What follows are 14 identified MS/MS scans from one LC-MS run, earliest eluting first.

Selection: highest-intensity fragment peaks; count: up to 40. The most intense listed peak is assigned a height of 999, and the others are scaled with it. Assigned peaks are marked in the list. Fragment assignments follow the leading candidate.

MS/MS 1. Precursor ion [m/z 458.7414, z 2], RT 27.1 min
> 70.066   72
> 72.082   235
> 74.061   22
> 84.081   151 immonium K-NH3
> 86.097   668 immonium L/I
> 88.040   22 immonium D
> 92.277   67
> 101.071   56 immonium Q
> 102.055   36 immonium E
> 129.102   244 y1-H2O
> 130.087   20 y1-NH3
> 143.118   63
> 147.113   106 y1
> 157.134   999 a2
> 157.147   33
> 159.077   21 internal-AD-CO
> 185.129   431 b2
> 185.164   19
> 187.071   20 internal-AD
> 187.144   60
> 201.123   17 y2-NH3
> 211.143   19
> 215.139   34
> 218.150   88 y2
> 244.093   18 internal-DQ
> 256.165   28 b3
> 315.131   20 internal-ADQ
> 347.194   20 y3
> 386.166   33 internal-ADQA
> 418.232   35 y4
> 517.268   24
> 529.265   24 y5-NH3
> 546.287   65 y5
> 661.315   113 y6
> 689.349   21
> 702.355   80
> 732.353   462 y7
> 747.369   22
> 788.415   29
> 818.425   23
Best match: ALADQAEAK
Confidence: high, 99%
Protein match: Ribosomal protein L19 (RL19, B8BVM9) | Neutral mass: 915.468 Da

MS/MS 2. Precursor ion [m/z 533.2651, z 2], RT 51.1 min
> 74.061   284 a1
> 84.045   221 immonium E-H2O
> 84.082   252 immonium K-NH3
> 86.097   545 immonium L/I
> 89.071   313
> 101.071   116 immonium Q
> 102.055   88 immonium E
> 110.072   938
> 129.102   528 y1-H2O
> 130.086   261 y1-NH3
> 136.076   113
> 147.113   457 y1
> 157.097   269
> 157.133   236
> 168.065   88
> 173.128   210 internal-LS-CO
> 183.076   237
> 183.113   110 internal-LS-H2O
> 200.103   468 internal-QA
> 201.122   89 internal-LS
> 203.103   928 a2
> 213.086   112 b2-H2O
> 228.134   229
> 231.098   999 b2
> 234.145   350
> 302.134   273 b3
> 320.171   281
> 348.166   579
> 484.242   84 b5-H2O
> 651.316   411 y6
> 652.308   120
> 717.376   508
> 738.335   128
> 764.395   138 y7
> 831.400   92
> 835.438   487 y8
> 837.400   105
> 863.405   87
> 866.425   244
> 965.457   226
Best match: TEALSQASMK
Confidence: fairly high, 90%
Protein match: Chaperone, heat shock protein 70 (dnaK, B5YMV8) | Neutral mass: 1064.516 Da

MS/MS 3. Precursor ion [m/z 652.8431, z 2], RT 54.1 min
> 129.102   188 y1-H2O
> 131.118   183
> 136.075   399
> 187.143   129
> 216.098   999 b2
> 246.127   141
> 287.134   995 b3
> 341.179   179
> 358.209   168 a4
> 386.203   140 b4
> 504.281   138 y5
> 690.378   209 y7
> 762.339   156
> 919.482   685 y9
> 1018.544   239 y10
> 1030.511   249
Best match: TNAVTQSVANTAK
Confidence: fairly high, 90%
Protein match: Sugar phosphate transporter domain-containing protein (THAPSDRAFT_bd1154, B8LE40) | Neutral mass: 1303.672 Da

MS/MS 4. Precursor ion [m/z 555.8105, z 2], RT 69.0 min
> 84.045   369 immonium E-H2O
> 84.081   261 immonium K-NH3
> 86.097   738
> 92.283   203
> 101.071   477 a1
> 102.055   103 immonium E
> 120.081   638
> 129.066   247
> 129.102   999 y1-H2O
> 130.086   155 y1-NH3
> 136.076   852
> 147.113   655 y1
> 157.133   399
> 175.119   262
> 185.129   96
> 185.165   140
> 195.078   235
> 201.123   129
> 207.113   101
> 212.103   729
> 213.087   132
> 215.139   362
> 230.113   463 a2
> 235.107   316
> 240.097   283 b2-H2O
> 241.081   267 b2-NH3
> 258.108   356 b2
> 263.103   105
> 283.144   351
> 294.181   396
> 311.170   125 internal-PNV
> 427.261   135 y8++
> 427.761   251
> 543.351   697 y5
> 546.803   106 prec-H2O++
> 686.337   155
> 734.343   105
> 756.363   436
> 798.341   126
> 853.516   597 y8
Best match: QEPNVPVTVK
Confidence: fairly high, 90%
Protein match: Acireductone dioxygenase (THAPSDRAFT_37443, B8CCB2) | Neutral mass: 1109.606 Da

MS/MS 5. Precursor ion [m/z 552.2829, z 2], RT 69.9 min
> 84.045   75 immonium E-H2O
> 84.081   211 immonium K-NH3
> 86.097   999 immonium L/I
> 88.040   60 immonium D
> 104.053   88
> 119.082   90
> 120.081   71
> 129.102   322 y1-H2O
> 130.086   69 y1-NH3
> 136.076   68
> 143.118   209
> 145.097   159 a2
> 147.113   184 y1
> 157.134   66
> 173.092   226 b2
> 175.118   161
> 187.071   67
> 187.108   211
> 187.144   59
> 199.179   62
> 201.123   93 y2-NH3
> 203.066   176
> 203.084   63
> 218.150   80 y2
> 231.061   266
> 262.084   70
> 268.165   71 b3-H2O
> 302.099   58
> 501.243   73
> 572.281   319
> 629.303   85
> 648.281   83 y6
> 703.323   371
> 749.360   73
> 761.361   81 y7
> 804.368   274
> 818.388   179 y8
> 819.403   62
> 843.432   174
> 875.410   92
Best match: ATLGIDEADAK
Confidence: high, 99%
Protein match: Uncharacterized protein (THAPSDRAFT_21043, B8BS77) | Neutral mass: 1102.551 Da
Apparently also in the isolation window: DDATMAYYR, charge 2, m/z 553.23; its peaks: 175.118 is y1, 231.061 is b2, 302.099 is b3, 501.243 is y3, 572.281 is y4, 703.323 is y5, 804.368 is y6, 875.410 is y7

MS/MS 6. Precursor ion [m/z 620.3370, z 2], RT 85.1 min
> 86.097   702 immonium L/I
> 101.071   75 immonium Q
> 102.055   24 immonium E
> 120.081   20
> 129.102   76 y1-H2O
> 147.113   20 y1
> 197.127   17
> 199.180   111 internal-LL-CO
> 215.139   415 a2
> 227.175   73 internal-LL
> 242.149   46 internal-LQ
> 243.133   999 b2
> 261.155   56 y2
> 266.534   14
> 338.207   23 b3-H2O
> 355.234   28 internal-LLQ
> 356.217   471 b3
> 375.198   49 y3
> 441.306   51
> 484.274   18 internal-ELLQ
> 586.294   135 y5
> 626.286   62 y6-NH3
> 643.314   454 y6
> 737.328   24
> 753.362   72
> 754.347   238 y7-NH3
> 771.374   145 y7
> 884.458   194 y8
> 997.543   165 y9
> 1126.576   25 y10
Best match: IELLQGPNNNK
Confidence: high, 99%
Neutral mass: 1238.659 Da

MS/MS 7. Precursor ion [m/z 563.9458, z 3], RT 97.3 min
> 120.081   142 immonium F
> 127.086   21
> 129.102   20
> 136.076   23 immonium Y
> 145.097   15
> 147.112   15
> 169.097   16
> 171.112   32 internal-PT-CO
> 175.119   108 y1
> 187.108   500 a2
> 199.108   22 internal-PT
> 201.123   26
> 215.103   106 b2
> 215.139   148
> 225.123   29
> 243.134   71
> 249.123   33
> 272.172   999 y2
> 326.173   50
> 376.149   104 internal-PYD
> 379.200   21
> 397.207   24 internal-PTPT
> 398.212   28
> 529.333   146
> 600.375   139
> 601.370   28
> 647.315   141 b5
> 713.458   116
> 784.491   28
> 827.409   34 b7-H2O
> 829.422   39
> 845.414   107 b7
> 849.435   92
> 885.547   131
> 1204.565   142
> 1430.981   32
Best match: DVEFRPTPTPYDPR
Confidence: fairly high, 90%
Neutral mass: 1688.816 Da

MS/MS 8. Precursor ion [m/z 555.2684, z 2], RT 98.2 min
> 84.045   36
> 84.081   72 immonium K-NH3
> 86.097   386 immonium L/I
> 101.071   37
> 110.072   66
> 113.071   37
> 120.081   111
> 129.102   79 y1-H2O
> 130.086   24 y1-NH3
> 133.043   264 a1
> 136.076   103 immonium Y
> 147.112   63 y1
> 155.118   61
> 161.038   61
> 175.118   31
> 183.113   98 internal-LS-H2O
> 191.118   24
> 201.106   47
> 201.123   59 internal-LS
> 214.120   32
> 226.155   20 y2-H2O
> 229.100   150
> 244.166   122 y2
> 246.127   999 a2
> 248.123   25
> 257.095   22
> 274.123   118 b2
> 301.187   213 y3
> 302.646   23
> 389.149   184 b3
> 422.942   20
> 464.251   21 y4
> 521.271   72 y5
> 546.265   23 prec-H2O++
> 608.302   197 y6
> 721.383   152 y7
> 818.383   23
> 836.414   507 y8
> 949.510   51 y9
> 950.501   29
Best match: C[Carbamidomethyl]LDLSGYGPK
Confidence: high, 99%
Neutral mass: 1108.522 Da

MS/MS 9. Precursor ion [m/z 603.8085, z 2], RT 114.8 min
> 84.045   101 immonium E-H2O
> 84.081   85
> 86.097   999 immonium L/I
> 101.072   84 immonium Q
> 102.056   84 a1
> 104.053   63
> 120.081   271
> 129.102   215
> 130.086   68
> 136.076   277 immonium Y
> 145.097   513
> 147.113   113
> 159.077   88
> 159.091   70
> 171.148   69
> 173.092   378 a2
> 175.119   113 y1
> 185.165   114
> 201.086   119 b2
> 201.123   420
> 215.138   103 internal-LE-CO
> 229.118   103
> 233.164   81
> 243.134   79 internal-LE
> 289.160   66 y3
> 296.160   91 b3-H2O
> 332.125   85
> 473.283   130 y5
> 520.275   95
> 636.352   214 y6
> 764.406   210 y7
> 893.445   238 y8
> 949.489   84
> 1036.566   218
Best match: EALEQYLAGGR
Confidence: high, 99%
Neutral mass: 1205.602 Da

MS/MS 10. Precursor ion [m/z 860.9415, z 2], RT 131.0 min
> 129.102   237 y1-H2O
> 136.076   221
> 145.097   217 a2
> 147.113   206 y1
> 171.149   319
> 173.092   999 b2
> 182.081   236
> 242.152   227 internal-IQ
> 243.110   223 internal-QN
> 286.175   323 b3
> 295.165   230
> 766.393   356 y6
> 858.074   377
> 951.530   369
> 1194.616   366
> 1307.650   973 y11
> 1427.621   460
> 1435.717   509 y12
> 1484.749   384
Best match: TAIQNDQALETEFIK
Confidence: fairly high, 90%
Protein match: Mg-protoporphyrin IX chelatase (chlI, A0T0S0) | Neutral mass: 1719.868 Da

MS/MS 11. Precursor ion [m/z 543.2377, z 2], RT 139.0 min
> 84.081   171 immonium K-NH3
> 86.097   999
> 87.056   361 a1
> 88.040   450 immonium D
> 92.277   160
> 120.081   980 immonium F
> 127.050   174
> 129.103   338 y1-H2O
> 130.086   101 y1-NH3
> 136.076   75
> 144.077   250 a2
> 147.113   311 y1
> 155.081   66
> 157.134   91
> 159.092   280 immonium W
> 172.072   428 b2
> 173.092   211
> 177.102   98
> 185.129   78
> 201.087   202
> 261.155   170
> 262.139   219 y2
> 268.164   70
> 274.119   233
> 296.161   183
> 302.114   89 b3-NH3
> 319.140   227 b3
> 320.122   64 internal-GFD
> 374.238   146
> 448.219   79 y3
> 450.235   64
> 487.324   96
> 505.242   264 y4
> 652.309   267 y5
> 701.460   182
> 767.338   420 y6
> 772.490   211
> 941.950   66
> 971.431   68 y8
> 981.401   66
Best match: NGFDFGWDK
Confidence: high, 99%
Protein match: Fucoxanthin chlorophyll a/c protein 6 (Lhcf6, B8BX92) | Neutral mass: 1084.461 Da

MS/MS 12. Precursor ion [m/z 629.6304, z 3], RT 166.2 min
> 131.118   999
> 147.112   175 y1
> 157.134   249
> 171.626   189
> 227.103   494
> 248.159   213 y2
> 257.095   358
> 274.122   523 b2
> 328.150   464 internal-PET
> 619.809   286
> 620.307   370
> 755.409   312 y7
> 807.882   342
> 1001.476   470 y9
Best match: LC[Carbamidomethyl]PETWVMDAGHLETK
Confidence: fairly high, 90%
Neutral mass: 1885.869 Da

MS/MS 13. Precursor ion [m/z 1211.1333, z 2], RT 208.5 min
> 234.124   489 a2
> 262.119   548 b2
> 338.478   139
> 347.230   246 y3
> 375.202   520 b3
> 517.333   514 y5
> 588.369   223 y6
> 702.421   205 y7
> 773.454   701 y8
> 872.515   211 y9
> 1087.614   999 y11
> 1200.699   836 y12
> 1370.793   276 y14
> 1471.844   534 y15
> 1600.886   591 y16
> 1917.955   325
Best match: NFLESTEETGLLSQVANAGLLSK
Confidence: high, 99%
Protein match: Uncharacterized protein (THAPSDRAFT_8713, B8LBT9) | Neutral mass: 2420.252 Da

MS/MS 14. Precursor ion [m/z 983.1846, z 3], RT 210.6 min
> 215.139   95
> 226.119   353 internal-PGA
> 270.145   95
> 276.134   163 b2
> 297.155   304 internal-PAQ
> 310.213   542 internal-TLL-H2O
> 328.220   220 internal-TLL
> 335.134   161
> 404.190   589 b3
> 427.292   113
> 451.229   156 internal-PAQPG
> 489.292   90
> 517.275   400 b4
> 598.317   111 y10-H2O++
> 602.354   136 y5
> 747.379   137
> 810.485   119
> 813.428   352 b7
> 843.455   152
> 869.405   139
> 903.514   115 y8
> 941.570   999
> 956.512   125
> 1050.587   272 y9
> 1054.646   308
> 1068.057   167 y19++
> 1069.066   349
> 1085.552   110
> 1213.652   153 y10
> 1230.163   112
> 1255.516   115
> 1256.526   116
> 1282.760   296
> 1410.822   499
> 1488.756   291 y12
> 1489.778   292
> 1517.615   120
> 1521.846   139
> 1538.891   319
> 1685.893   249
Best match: FQQIPAQPGAPQPVFQYFSTLLENVK
Confidence: fairly high, 90%
Protein match: Clathrin heavy chain (CHC, B8C8U9) | Neutral mass: 2946.532 Da

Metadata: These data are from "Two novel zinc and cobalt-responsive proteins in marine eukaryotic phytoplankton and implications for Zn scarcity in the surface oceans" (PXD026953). Sample conditions: organism: Thalassiosira pseudonana; strain: CCMP1335; material: whole cells; treatment: zinc added (no cobalt); time: log phase; medium: EDTA-buffered trace metal seawater medium. Proteins were subjected to digestion with trypsin. Acquired on Q Exactive.